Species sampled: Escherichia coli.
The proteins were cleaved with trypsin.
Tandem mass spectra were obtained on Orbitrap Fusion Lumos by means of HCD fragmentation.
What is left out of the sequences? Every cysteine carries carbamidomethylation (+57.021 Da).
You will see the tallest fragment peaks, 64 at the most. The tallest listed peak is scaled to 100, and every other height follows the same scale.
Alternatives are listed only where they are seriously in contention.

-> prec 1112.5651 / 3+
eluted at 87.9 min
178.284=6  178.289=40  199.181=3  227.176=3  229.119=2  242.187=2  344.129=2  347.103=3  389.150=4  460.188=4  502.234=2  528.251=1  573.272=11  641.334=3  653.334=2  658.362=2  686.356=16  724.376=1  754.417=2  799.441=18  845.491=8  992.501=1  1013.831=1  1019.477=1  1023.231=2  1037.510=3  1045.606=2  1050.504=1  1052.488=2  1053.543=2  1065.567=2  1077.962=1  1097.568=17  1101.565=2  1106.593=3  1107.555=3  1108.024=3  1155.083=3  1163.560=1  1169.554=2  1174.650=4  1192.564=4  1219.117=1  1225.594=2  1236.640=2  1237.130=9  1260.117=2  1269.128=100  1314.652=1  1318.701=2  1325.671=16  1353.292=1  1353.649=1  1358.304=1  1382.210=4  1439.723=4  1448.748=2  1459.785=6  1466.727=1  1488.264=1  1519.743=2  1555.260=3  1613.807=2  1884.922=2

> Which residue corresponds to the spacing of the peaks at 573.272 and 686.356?
Here the gap is 113.084, a match for leucine or isoleucine (L/I) with its residue mass of 113.084.

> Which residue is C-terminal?
K = lysine.

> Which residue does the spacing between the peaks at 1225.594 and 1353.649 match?
The gap comes to 128.055. The residue that fits is glutamine (Q), residue mass 128.059.

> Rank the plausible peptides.
IIACDLLPMDPIVGVDFLQGDFRDELVM[+15.9949]K (prob. 0.99)

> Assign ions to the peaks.
199.181: a2 | 227.176: b2 | 229.119: int. DL | 344.129: int. PMD | 347.103: int. ACD | 389.150: int. CDL | 460.188: int. IACD | 502.234: int. CDLL | 573.272: b5 | 653.334: int. PMDPIV | 658.362: a6 | 686.356: b6 | 799.441: b7 | 992.501: y17 2+ | 1053.543: y8 | 1065.567: y19-CH4SO 2+ | 1097.568: y19 2+ | 1155.083: y20 2+ | 1225.594: y10 | 1237.130: y22-CH4SO 2+ | 1260.117: y22-H2O 2+ | 1269.128: y22 2+ | 1325.671: y23 2+ | 1353.649: y11 | 1382.210: y24 2+ | 1439.723: y25 2+ | 1466.727: y12 | 1519.743: y26 2+ | 1555.260: y27 2+ | 1613.807: y13 | 1884.922: y16